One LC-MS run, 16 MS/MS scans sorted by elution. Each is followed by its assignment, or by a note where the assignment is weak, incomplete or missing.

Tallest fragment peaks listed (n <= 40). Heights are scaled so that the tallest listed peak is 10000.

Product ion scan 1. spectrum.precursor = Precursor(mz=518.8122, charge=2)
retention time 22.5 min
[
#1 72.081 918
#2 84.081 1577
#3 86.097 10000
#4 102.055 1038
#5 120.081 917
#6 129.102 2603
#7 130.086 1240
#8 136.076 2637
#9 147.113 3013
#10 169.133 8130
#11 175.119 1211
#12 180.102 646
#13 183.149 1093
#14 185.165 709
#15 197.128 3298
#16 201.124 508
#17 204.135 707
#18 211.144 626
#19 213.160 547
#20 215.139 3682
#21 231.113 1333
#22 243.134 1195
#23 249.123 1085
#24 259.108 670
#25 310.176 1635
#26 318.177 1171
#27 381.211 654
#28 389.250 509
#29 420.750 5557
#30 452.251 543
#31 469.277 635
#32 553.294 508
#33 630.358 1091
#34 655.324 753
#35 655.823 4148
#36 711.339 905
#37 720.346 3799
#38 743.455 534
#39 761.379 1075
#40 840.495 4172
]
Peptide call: PVPLQQNIK
Posterior probability: 98%
Alternative assignments: none in contention
Marked peaks:
m/z 147.11: y1
m/z 630.36: y5
m/z 840.50: y7
m/z 420.75: y7++
m/z 197.13: b2
m/z 129.10: y1-H2O
m/z 130.09: y1-NH3
m/z 169.13: a2
m/z 183.15: PL-CO internal
m/z 211.14: PL internal
m/z 72.08: imm. V
m/z 84.08: imm. K-NH3
m/z 86.10: imm. L/I

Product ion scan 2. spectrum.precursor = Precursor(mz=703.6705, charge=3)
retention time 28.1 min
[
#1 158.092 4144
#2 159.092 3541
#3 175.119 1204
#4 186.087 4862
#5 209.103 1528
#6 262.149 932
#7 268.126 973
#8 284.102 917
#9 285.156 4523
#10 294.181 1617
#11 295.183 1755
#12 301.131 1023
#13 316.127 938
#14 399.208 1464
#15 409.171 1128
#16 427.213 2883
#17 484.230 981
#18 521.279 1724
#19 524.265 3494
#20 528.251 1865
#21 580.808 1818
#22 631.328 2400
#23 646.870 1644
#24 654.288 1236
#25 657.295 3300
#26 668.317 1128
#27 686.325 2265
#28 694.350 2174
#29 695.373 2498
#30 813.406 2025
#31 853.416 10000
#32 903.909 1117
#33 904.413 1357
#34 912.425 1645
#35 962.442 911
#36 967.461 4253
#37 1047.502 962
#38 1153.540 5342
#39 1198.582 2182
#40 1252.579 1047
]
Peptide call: NAVGNQGNTVWNPVEEHSR via the M+1 peak
Posterior probability: 99%
Alternative assignments: none in contention
Marked peaks:
m/z 175.12: y1
m/z 262.15: y2
m/z 399.21: y3
m/z 528.25: y4
m/z 657.30: y5
m/z 853.42: y7
m/z 427.21: y7++
m/z 967.46: y8
m/z 484.23: y8++
m/z 1153.54: y9
m/z 912.43: y16++
m/z 186.09: b2
m/z 285.16: b3
m/z 903.91: y16-NH3++
m/z 268.13: b3-NH3
m/z 158.09: a2
m/z 301.13: WN internal
m/z 159.09: imm. W
m/z 904.41: y16-NH3++ iso1

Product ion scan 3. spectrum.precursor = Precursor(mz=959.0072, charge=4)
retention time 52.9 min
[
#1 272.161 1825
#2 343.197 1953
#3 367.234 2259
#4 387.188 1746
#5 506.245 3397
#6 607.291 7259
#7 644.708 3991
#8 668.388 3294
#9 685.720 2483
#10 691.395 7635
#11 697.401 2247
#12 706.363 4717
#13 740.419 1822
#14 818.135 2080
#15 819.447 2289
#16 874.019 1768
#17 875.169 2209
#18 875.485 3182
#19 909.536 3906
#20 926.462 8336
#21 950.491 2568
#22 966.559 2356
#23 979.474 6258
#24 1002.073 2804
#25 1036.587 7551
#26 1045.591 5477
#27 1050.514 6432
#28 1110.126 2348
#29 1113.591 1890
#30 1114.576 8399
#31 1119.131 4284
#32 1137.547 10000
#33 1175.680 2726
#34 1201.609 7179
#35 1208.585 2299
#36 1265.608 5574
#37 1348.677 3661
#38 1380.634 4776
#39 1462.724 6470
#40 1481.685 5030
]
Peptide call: LASLKPAFIKPHGTITAANASFLTDGASAC(+57.02)IVTTEEK via the M+2 peak
Posterior probability: 99%
Alternative assignments: none in contention
Marked peaks:
m/z 506.25: y4
m/z 607.29: y5
m/z 706.36: y6
m/z 819.45: y7
m/z 979.47: y8
m/z 1050.51: y9
m/z 1137.55: y10
m/z 1208.59: y11
m/z 1265.61: y12
m/z 1380.63: y13
m/z 1481.69: y14
m/z 272.16: b3
m/z 874.02: b17++
m/z 909.54: b18++
m/z 966.56: b19++
m/z 644.71: b19+++
m/z 1002.07: b20++
m/z 668.39: b20+++
m/z 1045.59: b21++
m/z 697.40: b21+++
m/z 1119.13: b22++
m/z 1175.68: b23++
m/z 387.19: y3-H2O
m/z 367.23: b4-H2O
m/z 1036.59: b21-H2O++
m/z 1110.13: b22-H2O++

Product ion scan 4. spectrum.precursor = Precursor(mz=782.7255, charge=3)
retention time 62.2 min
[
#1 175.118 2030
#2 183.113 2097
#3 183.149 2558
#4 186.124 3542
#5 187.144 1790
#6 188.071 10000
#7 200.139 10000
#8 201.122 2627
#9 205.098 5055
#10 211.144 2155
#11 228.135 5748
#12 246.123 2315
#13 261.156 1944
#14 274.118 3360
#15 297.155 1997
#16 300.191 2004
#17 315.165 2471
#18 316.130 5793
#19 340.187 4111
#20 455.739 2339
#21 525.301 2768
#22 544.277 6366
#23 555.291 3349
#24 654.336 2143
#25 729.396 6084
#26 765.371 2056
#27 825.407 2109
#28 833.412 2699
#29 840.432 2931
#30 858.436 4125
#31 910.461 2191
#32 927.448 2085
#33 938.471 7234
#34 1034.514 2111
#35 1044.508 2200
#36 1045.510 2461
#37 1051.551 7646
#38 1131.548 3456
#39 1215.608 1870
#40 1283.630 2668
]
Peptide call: NLSTTHNGLLYSWEGKPLEW via the M+1 peak
Posterior probability: 99%
Alternative assignments: none in contention
Marked peaks:
m/z 205.10: y1
m/z 544.28: y4
m/z 729.40: y6
m/z 858.44: y7
m/z 1044.51: y8
m/z 1131.55: y9
m/z 228.14: b2
m/z 315.17: b3
m/z 938.47: b9
m/z 1051.55: b10
m/z 316.13: y2-H2O
m/z 840.43: y7-H2O
m/z 297.16: b3-H2O
m/z 1283.63: b12-H2O
m/z 200.14: a2
m/z 183.11: LS-H2O internal
m/z 183.15: PL-CO internal
m/z 186.12: GK internal
m/z 201.12: LS internal
m/z 211.14: PL internal
m/z 246.12: SW-CO internal
m/z 274.12: SW internal
m/z 340.19: PLE internal
m/z 1045.51: y8 iso1

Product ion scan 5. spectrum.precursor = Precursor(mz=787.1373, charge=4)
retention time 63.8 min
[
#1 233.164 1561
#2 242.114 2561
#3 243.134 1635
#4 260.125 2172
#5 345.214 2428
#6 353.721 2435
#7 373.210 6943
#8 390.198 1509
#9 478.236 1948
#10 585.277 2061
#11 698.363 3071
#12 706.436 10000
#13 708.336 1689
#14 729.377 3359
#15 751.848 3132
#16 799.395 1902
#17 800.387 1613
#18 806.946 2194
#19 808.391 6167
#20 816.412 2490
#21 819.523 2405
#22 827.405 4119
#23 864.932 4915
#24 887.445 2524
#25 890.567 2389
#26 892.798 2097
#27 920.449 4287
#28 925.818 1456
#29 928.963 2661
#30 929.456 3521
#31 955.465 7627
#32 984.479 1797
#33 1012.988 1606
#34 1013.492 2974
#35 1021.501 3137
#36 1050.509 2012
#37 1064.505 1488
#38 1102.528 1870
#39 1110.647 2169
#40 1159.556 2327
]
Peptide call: AGTFHALEQFGQQLLNSNHYASPEIQDK via the M+2 peak
Posterior probability: 99%
Alternative assignments: none in contention
Marked peaks:
m/z 390.20: y3
m/z 729.38: y6
m/z 816.41: y7
m/z 887.45: y8
m/z 1050.51: y9
m/z 751.85: y13++
m/z 808.39: y14++
m/z 864.93: y15++
m/z 928.96: y16++
m/z 1021.50: y18++
m/z 585.28: b6
m/z 698.36: b7
m/z 827.41: b8
m/z 955.47: b9
m/z 478.24: b9++
m/z 1102.53: b10
m/z 1159.56: b11
m/z 708.34: b13++
m/z 920.45: y16-NH3++
m/z 984.48: y17-NH3++
m/z 1012.99: y18-NH3++
m/z 243.13: LE internal
m/z 929.46: y16++ iso1
m/z 1013.49: y18-NH3++ iso1

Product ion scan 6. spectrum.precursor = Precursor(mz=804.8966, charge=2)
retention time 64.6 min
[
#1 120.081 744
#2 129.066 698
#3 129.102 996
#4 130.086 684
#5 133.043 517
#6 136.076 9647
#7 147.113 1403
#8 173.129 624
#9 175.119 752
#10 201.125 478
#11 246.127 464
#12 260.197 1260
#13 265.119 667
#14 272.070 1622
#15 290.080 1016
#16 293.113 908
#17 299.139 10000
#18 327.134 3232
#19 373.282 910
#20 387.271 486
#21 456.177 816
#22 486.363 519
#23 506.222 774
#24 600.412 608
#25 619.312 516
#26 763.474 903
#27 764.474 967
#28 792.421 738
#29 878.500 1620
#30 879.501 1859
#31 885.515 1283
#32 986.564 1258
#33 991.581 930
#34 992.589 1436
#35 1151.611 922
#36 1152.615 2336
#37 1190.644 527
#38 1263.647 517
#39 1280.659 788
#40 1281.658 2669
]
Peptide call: EC(+57.02)EGFTGADLAALVR
Posterior probability: 85%
Alternative assignments: none in contention
Marked peaks:
m/z 175.12: y1
m/z 387.27: y3
m/z 885.52: y9
m/z 986.56: y10
m/z 1190.64: y12
m/z 290.08: b2
m/z 272.07: b2-H2O
m/z 120.08: imm. F
m/z 133.04: imm. C(cam)

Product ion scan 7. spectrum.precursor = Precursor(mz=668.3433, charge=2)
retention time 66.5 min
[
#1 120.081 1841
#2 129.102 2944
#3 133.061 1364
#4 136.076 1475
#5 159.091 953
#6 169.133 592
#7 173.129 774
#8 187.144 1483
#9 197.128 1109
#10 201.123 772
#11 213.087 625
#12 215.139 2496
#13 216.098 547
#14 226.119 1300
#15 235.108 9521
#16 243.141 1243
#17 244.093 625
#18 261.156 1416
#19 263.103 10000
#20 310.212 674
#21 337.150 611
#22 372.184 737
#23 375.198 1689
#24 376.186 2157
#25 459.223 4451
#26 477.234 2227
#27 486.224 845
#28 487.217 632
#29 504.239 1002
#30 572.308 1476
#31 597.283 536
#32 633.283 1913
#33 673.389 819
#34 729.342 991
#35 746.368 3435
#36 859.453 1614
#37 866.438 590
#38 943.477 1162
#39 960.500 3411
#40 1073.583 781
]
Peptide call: DFITILEENKN
Posterior probability: 99%
Alternative assignments: none in contention
Marked peaks:
m/z 133.06: y1
m/z 261.16: y2
m/z 375.20: y3
m/z 504.24: y4
m/z 633.28: y5
m/z 746.37: y6
m/z 859.45: y7
m/z 960.50: y8
m/z 1073.58: y9
m/z 263.10: b2
m/z 376.19: b3
m/z 477.23: b4
m/z 487.22: y4-NH3
m/z 729.34: y6-NH3
m/z 459.22: b4-H2O
m/z 572.31: b5-H2O
m/z 943.48: b8-H2O
m/z 235.11: a2
m/z 187.14: IT-CO internal
m/z 197.13: IT-H2O internal
m/z 215.14: IT internal
m/z 216.10: EN-CO internal
m/z 244.09: EN internal
m/z 120.08: imm. F

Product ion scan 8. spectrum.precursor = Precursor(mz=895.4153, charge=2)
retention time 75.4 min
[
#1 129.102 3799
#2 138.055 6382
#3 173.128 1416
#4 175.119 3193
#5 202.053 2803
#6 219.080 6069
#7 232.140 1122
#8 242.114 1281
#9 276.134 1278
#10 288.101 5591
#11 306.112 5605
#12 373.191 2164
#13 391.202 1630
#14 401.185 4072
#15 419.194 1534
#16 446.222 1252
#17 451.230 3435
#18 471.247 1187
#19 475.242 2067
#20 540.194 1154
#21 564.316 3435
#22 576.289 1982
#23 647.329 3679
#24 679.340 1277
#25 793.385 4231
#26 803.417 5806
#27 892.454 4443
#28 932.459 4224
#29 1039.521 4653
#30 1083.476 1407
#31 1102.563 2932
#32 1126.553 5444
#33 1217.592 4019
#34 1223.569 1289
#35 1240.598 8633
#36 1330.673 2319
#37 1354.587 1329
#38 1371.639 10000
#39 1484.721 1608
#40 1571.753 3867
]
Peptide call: GAFVSMLGMGGGLDFDSK via the M+1 peak
Posterior probability: 55%
Alternative assignments: none in contention
Marked peaks:
m/z 1083.48: y11
m/z 276.13: b3
m/z 129.10: y1-H2O

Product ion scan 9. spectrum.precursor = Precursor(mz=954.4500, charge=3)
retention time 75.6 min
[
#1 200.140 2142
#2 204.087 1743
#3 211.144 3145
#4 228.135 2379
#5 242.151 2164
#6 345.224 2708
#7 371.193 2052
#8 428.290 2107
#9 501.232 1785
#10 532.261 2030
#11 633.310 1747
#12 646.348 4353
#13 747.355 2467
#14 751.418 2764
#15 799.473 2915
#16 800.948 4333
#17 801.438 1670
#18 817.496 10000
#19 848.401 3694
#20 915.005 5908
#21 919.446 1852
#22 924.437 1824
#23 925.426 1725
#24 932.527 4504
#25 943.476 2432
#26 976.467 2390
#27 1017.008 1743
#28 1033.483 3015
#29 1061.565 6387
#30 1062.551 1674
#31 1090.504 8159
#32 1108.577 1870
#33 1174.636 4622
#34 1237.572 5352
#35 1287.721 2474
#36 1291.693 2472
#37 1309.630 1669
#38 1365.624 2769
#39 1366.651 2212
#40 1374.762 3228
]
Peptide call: QLEFYGWLQSNQGAFGGGATNTWNGR via the M+2 peak
Posterior probability: 98%
Alternative assignments: none in contention
Marked peaks:
m/z 532.26: y4
m/z 633.31: y5
m/z 747.36: y6
m/z 848.40: y7
m/z 919.45: y8
m/z 976.47: y9
m/z 1033.48: y10
m/z 1090.50: y11
m/z 1237.57: y12
m/z 1365.62: y14
m/z 242.15: b2
m/z 371.19: b3
m/z 924.44: b7
m/z 1366.65: b11
m/z 501.23: b4-NH3

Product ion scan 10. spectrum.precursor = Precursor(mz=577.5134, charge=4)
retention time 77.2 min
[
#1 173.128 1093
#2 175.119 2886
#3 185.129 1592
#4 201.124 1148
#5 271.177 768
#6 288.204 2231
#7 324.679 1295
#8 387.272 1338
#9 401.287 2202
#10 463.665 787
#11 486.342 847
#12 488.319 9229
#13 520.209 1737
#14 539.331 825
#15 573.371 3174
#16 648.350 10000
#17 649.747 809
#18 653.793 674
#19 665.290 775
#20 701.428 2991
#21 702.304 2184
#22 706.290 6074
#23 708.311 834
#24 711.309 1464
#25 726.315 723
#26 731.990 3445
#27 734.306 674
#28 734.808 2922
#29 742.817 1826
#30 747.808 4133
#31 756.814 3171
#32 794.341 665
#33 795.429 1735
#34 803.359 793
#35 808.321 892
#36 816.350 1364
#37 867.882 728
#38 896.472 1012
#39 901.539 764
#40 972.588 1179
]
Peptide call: IAEC(+57.02)VEAIDIGSDTFC(+57.02)SLIR + a calcium ion in place of two protons (+37.947 Da) (site open)
Posterior probability: 90%
Alternative assignments: none in contention
Marked peaks:
m/z 175.12: y1
m/z 288.20: y2
m/z 401.29: y3
m/z 488.32: y4
m/z 648.35: y5
m/z 324.68: y5++
m/z 896.47: y7
m/z 711.31: y12++
m/z 867.88: y15++
m/z 185.13: b2
m/z 271.18: y2-NH3
m/z 173.13: SL-CO internal
m/z 201.12: SL internal

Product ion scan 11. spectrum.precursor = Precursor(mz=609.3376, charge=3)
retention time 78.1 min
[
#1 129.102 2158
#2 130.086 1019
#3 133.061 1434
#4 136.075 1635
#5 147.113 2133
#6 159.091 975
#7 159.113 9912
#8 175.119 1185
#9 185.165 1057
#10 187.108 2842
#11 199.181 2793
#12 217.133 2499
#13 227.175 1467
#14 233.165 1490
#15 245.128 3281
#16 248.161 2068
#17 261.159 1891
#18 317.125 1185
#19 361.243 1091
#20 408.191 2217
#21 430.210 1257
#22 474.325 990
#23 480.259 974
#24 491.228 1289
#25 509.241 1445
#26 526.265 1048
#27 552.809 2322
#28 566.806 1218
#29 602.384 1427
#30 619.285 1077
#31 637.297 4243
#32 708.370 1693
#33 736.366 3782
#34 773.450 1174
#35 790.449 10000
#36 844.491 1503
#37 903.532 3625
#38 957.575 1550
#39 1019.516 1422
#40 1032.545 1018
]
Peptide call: SVPFYTQVLGMQLLTK via the M+1 peak
Posterior probability: 99%
Alternative assignments: none in contention
Marked peaks:
m/z 147.11: y1
m/z 248.16: y2
m/z 361.24: y3
m/z 474.33: y4
m/z 602.38: y5
m/z 790.45: y7
m/z 903.53: y8
m/z 187.11: b2
m/z 129.10: y1-H2O
m/z 130.09: y1-NH3
m/z 159.11: a2
m/z 199.18: LL-CO internal
m/z 217.13: PF-CO internal
m/z 227.18: LL internal
m/z 245.13: PF internal
m/z 317.13: GMQ internal
m/z 408.19: PFY internal
m/z 430.21: LGMQ internal
m/z 509.24: PFYT internal
m/z 637.30: PFYTQ internal
m/z 736.37: PFYTQV internal
m/z 136.08: imm. Y

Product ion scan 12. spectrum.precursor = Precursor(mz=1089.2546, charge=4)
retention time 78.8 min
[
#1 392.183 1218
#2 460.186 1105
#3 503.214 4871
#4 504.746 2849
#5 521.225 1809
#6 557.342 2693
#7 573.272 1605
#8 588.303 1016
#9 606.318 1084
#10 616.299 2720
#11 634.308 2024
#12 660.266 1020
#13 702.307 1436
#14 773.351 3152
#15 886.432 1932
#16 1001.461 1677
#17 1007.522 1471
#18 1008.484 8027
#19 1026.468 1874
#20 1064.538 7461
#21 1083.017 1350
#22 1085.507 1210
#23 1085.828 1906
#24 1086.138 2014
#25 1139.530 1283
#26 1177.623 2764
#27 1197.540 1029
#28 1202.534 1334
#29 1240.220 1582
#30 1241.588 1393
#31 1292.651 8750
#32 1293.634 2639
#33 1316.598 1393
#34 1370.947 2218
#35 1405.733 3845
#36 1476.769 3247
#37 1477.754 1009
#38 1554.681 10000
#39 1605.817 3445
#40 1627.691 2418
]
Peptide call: ELYDLIITHPPETNMQDFFENHIPASC(+57.02)MPC(+57.02)TFGGELK via the M+2 peak
Posterior probability: 55%
Alternative assignments: none in contention
Marked peaks:
m/z 1008.48: y9
m/z 504.75: y9++
m/z 1139.53: y10
m/z 1554.68: y14
m/z 1627.69: y28++
m/z 1202.53: y31+++
m/z 1240.22: y32+++
m/z 521.23: b4
m/z 634.31: b5
m/z 503.21: b4-H2O
m/z 616.30: b5-H2O
m/z 1177.62: b10-H2O
m/z 606.32: a5
m/z 392.18: LYD internal

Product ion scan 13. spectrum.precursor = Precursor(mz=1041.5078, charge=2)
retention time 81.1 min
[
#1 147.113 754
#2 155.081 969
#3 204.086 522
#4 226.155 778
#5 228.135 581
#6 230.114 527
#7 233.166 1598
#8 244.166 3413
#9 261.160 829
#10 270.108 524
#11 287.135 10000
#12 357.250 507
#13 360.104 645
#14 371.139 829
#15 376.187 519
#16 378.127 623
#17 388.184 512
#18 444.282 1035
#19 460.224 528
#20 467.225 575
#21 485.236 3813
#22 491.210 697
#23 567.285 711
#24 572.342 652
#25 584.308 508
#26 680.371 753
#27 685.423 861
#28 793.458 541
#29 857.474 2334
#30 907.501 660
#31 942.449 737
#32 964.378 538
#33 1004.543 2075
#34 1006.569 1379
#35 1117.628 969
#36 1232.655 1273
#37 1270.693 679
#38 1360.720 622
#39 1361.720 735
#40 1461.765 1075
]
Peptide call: LFDDETQDLFGDLQSLPK via the M+1 peak
Posterior probability: 99%
Alternative assignments: none in contention
Marked peaks:
m/z 147.11: y1
m/z 244.17: y2
m/z 357.25: y3
m/z 444.28: y4
m/z 572.34: y5
m/z 685.42: y6
m/z 857.47: y8
m/z 1004.54: y9
m/z 1117.63: y10
m/z 1232.66: y11
m/z 1360.72: y12
m/z 1461.77: y13
m/z 261.16: b2
m/z 376.19: b3
m/z 491.21: b4
m/z 226.16: y2-H2O
m/z 233.17: a2
m/z 230.11: TQ internal
m/z 360.10: DDE internal
m/z 378.13: FDD internal
m/z 1361.72: y12 iso1

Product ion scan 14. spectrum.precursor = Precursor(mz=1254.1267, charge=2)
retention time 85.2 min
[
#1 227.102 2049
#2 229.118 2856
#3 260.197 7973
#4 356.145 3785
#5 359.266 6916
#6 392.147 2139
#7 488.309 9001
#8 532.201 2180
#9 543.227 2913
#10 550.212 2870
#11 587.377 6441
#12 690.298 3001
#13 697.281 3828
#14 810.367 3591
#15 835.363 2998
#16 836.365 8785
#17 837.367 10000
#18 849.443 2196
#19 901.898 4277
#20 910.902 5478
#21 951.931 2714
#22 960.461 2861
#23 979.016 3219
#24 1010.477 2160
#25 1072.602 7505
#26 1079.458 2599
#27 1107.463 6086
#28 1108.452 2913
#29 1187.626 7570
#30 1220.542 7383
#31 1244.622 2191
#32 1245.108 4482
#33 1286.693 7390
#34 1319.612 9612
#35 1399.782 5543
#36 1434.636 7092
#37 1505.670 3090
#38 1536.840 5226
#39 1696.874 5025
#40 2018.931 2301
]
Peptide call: SAFEDFLC(+57.02)HLVDANNSVVEVLK via the M+1 peak
Posterior probability: 99%
Alternative assignments: none in contention
Marked peaks:
m/z 260.20: y2
m/z 359.27: y3
m/z 488.31: y4
m/z 587.38: y5
m/z 1072.60: y10
m/z 1187.63: y11
m/z 1286.69: y12
m/z 1399.78: y13
m/z 1536.84: y14
m/z 1696.87: y15
m/z 979.02: y17++
m/z 550.21: b5
m/z 697.28: b6
m/z 810.37: b7
m/z 1107.46: b9
m/z 1220.54: b10
m/z 1319.61: b11
m/z 1434.64: b12
m/z 1505.67: b13
m/z 910.90: b16++
m/z 2018.93: b18
m/z 532.20: b5-H2O
m/z 901.90: b16-H2O++
m/z 1079.46: a9
m/z 1244.62: precursor-H2O++
m/z 1245.11: precursor-NH3++
m/z 229.12: VE internal
m/z 392.15: FED internal

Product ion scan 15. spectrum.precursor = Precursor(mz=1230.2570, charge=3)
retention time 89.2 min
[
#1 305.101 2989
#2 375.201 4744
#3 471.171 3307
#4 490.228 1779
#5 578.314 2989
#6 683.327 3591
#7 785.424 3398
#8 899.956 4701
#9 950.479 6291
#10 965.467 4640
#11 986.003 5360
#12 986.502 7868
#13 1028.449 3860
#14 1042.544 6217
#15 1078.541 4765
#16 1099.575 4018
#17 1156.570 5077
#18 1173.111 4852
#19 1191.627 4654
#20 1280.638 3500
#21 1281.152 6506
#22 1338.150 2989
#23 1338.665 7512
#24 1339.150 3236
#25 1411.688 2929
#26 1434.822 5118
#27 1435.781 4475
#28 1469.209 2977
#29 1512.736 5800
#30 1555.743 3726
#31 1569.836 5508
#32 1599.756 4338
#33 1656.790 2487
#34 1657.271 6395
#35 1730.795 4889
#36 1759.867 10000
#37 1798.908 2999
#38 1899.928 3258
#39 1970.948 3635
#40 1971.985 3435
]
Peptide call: NIFDSSSNFDTDFLLATGGN(+0.98)GAHLLLNC(+57.02)LSGSSLK via the M+2 peak
Posterior probability: 90%
Alternative assignments: none in contention
Marked peaks:
m/z 578.31: y6
m/z 965.47: y9
m/z 1078.54: y10
m/z 1191.63: y11
m/z 1569.84: y15
m/z 785.42: y15++
m/z 1798.91: y18
m/z 899.96: y18++
m/z 1899.93: y19
m/z 950.48: y19++
m/z 986.00: y20++
m/z 1042.54: y21++
m/z 1280.64: y25++
m/z 1338.15: y26++
m/z 1411.69: y27++
m/z 1555.74: y30++
m/z 1656.79: y32++
m/z 375.20: b3
m/z 490.23: b4
m/z 986.50: y20++ iso1

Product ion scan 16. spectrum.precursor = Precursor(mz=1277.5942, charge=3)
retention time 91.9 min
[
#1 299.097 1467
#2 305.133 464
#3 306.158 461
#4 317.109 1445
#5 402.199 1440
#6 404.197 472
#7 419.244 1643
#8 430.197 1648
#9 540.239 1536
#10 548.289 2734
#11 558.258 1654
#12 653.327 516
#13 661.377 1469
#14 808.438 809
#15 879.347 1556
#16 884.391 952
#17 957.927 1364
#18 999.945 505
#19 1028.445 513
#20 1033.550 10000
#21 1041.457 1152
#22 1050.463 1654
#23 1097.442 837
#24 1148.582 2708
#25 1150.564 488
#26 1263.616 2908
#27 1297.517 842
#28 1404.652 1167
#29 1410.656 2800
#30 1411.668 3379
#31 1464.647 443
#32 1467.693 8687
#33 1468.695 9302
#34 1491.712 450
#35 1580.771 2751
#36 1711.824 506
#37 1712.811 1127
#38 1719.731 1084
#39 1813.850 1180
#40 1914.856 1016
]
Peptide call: DGSGIGAIDTSKDWSYNFTTMLGFDDPQFIELMR via the M+3 peak
Posterior probability: 99%
Alternative assignments: none in contention
Marked peaks:
m/z 306.16: y2
m/z 419.24: y3
m/z 548.29: y4
m/z 661.38: y5
m/z 808.44: y6
m/z 1033.55: y8
m/z 1148.58: y9
m/z 1263.62: y10
m/z 1410.66: y11
m/z 1467.69: y12
m/z 1580.77: y13
m/z 1711.82: y14
m/z 317.11: b4
m/z 430.20: b5
m/z 558.26: b7
m/z 884.39: b17++
m/z 1914.86: b18
m/z 957.93: b18++
m/z 299.10: b4-H2O
m/z 540.24: b7-H2O
m/z 653.33: b8-H2O
m/z 999.95: b19-NH3++
m/z 1050.46: b20-NH3++
m/z 402.20: a5
m/z 1411.67: y11 iso1
m/z 1468.70: y12 iso1

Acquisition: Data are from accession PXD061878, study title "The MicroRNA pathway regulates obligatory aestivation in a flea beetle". The origin of the sample is Psylliodes chrysocephalus. Sample conditions: material: whole body, adult females (pool of 4). Proteolysis: trypsin. Instrument: Q Exactive; fragmentation: HCD.